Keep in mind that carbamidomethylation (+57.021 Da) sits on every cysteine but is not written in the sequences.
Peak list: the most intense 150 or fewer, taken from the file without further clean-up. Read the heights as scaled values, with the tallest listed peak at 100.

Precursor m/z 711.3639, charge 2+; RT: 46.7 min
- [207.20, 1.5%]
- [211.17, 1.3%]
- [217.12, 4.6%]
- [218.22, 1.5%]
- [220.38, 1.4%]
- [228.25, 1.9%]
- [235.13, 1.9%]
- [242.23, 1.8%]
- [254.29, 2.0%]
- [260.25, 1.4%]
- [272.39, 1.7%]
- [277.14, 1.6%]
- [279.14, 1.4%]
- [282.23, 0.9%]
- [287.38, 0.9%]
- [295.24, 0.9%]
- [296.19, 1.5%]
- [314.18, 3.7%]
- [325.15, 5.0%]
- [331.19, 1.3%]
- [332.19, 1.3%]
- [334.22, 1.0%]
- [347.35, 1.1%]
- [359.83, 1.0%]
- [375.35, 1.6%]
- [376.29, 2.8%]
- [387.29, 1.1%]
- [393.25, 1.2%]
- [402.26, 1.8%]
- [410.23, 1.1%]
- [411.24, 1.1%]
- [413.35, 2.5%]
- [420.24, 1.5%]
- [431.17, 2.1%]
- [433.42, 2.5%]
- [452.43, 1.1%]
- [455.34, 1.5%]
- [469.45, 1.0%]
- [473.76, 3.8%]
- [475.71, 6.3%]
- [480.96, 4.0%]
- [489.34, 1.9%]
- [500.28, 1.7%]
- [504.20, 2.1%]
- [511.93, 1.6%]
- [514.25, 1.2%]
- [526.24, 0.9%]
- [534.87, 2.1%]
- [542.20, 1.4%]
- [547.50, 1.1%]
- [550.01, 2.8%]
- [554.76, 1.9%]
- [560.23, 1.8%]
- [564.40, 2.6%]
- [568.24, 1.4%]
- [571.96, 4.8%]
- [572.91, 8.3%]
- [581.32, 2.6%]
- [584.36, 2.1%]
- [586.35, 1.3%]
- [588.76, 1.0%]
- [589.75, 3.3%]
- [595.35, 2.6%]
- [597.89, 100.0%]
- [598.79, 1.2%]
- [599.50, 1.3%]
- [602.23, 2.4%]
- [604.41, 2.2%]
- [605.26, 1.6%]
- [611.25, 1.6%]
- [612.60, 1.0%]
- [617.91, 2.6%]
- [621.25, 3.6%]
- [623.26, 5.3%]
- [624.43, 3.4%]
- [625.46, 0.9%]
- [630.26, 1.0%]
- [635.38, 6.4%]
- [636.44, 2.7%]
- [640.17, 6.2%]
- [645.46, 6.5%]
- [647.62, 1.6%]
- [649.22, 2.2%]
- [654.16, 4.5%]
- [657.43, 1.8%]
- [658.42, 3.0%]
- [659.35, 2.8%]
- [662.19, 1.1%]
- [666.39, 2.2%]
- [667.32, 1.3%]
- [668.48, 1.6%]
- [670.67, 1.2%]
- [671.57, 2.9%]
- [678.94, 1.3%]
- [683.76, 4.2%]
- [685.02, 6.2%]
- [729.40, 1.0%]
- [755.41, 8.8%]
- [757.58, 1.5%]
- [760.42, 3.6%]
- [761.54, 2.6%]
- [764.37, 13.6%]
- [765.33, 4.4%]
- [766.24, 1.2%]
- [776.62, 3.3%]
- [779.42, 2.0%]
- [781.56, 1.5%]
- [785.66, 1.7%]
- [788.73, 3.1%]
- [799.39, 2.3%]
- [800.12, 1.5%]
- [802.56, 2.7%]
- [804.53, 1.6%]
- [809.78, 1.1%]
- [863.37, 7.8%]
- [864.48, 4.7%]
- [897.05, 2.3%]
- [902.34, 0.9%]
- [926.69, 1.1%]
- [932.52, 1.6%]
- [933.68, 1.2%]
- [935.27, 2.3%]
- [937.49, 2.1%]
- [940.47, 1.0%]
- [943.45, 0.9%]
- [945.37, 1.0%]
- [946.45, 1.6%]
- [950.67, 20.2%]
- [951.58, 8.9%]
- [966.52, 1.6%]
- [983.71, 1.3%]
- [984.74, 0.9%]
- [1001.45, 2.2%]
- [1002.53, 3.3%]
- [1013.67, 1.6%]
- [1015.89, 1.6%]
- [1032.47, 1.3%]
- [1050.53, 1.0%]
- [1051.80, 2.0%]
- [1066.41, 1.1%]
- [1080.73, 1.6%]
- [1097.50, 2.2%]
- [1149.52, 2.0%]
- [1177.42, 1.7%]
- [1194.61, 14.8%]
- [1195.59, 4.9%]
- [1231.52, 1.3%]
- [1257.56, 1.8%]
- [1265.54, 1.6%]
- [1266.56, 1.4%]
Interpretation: NLPFSVENKW[+31.9898]R
Confidence: 85%
Other contenders: another sequence or form (15%)
PTMs: dioxidation on W10
Formula: C64H96N18O19
Error: +2.3 ppm
Backbone bonds with an ion: 6 of 10
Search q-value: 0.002
What each peak is: 635.38 = y4+ | 764.37 = y5+ | 863.37 = y6+ | 950.67 = y7+ | 475.71 = y7++ | 1097.50 = y8+ | 1194.61 = y9+ | 597.89 = y9++ | 325.15 = b3+ | 658.42 = b6+ | 504.20 = y3-NH3+ | 636.44 = y4+ 13C | 765.33 = y5+ 13C | 864.48 = y6+ 13C | 951.58 = y7+ 13C | 1195.59 = y9+ 13C

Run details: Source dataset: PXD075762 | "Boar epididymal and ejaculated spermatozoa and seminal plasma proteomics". The sample material stems from Sus scrofa domesticus. Sample conditions: strain: Pietrain; material: ejaculated spermatozoa; health: mature fertile; fraction: gel band 19; extract: SDS extraction, SDS-PAGE in-gel tryptic digest. Proteins were proteolysed with trypsin. Acquisition details: instrument LTQ Orbitrap Velos, fragmentation CID. Low-resolution MS/MS; allow 0.5 m/z on fragment masses.